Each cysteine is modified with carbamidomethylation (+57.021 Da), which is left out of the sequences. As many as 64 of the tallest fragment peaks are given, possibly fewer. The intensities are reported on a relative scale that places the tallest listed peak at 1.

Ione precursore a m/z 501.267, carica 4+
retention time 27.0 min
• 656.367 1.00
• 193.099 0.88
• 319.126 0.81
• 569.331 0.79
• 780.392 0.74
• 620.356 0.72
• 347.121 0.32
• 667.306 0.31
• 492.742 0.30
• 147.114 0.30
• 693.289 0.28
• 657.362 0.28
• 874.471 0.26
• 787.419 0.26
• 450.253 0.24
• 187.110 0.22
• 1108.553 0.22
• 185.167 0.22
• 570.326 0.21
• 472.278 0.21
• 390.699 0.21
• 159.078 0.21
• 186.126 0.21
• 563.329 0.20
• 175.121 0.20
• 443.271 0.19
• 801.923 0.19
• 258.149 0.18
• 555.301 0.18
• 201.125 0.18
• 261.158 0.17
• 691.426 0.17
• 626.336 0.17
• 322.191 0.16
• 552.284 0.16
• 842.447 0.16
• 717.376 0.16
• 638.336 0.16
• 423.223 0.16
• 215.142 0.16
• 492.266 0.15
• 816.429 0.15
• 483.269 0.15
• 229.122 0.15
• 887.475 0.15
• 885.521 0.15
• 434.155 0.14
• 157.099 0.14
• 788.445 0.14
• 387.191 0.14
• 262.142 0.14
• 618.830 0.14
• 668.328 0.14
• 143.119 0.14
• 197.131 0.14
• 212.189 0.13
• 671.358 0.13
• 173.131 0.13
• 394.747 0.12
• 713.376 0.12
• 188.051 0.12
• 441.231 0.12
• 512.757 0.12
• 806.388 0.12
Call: GDFGSIHRPGIVVDYQNK
ID confidence: high
Modifications: none | Molecular formula: C89H136N26O27 | Source protein: DBIRD complex subunit ZNF326 (ZNF326, Q5BKZ1) | Neutral mass: 2001.039 Da
Peak assignments:
- 667.306: y5
- 147.114: y1
- 261.158: y2
- 552.284: y4
- 717.376: b14-NH3^2
- 618.830: b12^2
- 713.376: y12^2
- 512.757: b10^2

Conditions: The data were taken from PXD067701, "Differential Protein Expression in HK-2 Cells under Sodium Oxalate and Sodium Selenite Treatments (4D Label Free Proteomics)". Taxon: Homo sapiens. The sample: strain: HK-2; material: cells. Peptides were produced with trypsin as the protease. Spectra were acquired by HCD fragmentation; the instrument was Q Exactive.